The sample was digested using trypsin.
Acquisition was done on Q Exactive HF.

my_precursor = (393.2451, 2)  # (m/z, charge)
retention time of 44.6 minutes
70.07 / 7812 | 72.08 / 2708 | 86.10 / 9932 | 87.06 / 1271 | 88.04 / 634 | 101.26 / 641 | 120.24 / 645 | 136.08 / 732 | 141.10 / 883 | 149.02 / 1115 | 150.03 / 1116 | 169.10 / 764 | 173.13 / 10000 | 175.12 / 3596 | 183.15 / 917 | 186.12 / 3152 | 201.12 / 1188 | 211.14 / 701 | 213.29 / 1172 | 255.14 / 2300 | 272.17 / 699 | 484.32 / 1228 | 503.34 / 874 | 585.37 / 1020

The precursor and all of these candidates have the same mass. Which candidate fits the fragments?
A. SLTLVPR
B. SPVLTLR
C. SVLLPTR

SLTLVPR, candidate A.

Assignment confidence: 85%
Assignments: 70.07 is immonium P; 72.08 is immonium V; 86.10 is immonium L/I; 173.13 is a2; 175.12 is y1; 201.12 is b2; 255.14 is y2-NH3; 272.17 is y2; 484.32 is y4; 585.37 is y5